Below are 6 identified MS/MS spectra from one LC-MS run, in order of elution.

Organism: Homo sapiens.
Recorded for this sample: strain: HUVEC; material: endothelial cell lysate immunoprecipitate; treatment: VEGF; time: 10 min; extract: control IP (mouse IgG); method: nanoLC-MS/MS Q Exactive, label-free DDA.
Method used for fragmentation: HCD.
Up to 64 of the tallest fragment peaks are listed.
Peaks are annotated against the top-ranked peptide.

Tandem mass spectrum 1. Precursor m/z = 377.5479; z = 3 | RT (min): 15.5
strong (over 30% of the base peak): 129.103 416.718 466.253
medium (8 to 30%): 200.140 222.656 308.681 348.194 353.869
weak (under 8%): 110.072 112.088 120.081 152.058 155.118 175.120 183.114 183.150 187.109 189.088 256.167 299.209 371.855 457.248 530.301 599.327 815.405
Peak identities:
175.12 → y1 +R
222.66 → y3^2+ +RL
308.68 → y5^2+ +GD
416.72 → y7^2+ +SE
466.25 → y8^2+ +V
530.30 → y9^2+ +K
353.87 → y9^3+
200.14 → b2 +AK
299.21 → b3 +V
599.33 → y5-NH3
815.41 → y7-NH3
457.25 → y8-H2O^2+
183.11 → b2-NH3
187.11 → VS internal
112.09 → imm R-NH3
Hits:
* AKVSEGDRLR - almost certain

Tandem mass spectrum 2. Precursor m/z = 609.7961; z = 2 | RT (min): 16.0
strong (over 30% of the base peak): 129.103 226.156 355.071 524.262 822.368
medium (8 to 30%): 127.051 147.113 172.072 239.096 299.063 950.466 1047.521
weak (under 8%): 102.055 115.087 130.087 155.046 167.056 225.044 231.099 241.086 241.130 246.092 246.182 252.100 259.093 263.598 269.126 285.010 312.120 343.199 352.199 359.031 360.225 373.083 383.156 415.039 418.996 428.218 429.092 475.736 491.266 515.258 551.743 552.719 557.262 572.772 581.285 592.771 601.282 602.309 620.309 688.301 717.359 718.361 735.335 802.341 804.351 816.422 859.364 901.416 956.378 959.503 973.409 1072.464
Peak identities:
147.11 → y1 +K
246.18 → y2 +V
360.23 → y3 +N
491.27 → y4 +M
620.31 → y5 +E
735.34 → y6 +D
822.37 → y7 +S
950.47 → y8 +K
475.74 → y8^2+
1047.52 → y9 +P
524.26 → y9^2+
581.29 → y10^2+ +N
172.07 → b2 +GN
269.13 → b3 +P
859.36 → b8
973.41 → b9 +N
129.10 → y1-H2O
130.09 → y1-NH3
343.20 → y3-NH3
804.35 → y7-H2O
515.26 → y9-H2O^2+
572.77 → y10-NH3^2+
155.05 → b2-NH3
252.10 → b3-NH3
956.38 → b9-NH3
241.13 → a3
601.28 → p-NH3^2+
226.16 → PK internal
246.09 → MN internal
428.22 → PKSD internal
557.26 → PKSDE internal
688.30 → PKSDEM internal
102.06 → imm E
Hits:
* GNPKSDEMNVK - almost certain

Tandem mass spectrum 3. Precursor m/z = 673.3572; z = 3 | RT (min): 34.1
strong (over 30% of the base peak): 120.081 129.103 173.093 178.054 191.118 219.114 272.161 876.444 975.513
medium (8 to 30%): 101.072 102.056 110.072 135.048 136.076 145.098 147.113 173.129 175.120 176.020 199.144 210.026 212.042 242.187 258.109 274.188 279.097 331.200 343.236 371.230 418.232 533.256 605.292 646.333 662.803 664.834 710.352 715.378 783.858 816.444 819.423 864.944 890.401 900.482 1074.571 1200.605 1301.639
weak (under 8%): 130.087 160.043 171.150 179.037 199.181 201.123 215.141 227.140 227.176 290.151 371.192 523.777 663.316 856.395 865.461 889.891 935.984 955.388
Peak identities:
147.11 → y1 +K
331.20 → y3 +PS
418.23 → y4 +S
533.26 → y5 +D
646.33 → y6 +L
816.44 → y8 +GL
1200.61 → y12
1301.64 → y13 +T
715.38 → y14^2+ +K
864.94 → y17^2+ +GEI
900.48 → y18^2+ +A
935.98 → y19^2+ +A
219.11 → b2 +FA
290.15 → b3 +A
129.10 → y1-H2O
130.09 → y1-NH3
191.12 → a2
258.11 → AGE internal
343.24 → IKT internal
371.19 → AGEI internal
371.23 → EIK internal
102.06 → imm E
120.08 → imm F
Hits:
* FAAGEIKTPTGEGLLDSPSK - almost certain

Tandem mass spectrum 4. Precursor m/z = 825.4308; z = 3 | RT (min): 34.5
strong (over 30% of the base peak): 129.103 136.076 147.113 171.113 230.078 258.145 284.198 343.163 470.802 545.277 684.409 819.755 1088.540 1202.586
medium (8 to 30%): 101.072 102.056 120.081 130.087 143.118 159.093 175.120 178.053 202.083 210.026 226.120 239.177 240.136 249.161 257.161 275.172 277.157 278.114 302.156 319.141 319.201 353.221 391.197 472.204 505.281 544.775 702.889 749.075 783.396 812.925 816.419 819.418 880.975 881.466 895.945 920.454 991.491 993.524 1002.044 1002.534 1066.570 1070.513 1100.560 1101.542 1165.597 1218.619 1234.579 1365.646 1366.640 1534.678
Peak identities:
147.11 → y1 +K
275.17 → y2 +Q
684.41 → y7
470.80 → y9^2+ +KK
702.89 → y12^2+ +WYD
880.98 → y15^2+ +IQD
1002.04 → y17^2+ +NK
1066.57 → y18^2+ +E
749.08 → y19^3+ +L
230.08 → b2 +ND
343.16 → b3 +L
472.20 → b4 +E
1070.51 → b9
1534.68 → b12 +WYD
895.95 → b14^2+ +KK
1100.56 → b19^2+
129.10 → y1-H2O
130.09 → y1-NH3
257.16 → y2-H2O
258.15 → y2-NH3
993.52 → y17-NH3^2+
202.08 → a2
819.76 → p-NH3^3+
226.12 → GPA internal
240.14 → PAA internal
353.22 → PAAI internal
101.07 → imm Q
102.06 → imm E
136.08 → imm Y
159.09 → imm W
Hits:
* NDLENKIQDWYDKKGPAAIQK - highly likely

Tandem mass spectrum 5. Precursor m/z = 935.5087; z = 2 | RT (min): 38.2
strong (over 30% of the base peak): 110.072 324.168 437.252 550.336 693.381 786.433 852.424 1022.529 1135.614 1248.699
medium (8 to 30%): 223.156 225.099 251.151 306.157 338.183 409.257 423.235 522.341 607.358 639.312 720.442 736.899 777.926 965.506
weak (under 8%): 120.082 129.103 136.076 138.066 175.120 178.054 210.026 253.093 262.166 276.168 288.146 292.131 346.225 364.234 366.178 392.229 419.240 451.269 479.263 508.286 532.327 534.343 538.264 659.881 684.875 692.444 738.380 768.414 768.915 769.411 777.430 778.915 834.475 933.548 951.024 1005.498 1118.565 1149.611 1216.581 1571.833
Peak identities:
175.12 → y1 +R
276.17 → y2 +T
423.24 → y3 +F
538.26 → y4 +D
639.31 → y5 +T
738.38 → y6 +V
852.42 → y7 +N
965.51 → y8 +I
1022.53 → y9 +G
1135.61 → y10 +L
1248.70 → y11 +L
693.38 → y12^2+ +H
736.90 → y13^2+ +S
786.43 → y14^2+ +V
1005.50 → y9-NH3
684.88 → y12-NH3^2+
777.43 → y14-H2O^2+
777.93 → y14-NH3^2+
607.36 → b11-H2O^2+
223.16 → HL-CO internal
225.10 → SH internal
251.15 → HL internal
306.16 → VSH-H2O internal
324.17 → VSH internal
338.18 → SHL internal
364.23 → HLL internal
437.25 → VSHL internal
451.27 → SHLL internal
110.07 → imm H
120.08 → imm F
Hits:
* (+42.01)-QKVSHLLGINVTDFTR - highly likely

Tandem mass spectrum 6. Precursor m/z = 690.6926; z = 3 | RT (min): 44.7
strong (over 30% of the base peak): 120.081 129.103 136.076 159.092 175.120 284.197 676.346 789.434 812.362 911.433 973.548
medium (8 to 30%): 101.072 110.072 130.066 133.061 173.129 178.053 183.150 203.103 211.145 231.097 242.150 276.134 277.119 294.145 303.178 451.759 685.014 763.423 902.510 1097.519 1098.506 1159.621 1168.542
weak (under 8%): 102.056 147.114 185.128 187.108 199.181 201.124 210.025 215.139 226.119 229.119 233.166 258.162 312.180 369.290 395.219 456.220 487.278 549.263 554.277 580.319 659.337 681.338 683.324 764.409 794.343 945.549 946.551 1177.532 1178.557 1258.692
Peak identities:
175.12 → y1 +R
312.18 → y2 +H
554.28 → y4 +NQ
683.32 → y5 +E
812.36 → y6 +E
911.43 → y7 +V
456.22 → y7^2+
1097.52 → y8 +W
549.26 → y8^2+
1168.54 → y9 +A
676.35 → b5
789.43 → b6 +L
395.22 → b6^2+
902.51 → b7 +L
451.76 → b7^2+
973.55 → b8 +A
487.28 → b8^2+
1159.62 → b9 +W
580.32 → b9^2+
1258.69 → b10 +V
794.34 → y6-H2O
945.55 → a8
685.01 → p-NH3^3+
185.13 → LA internal
201.12 → DL-CO internal
229.12 → DL internal
242.15 → LQ internal
101.07 → imm Q
102.06 → imm E
110.07 → imm H
136.08 → imm Y
159.09 → imm W
946.55 → a8 isotope
Hits:
* RYLQDLLAWVEENQHR - almost certain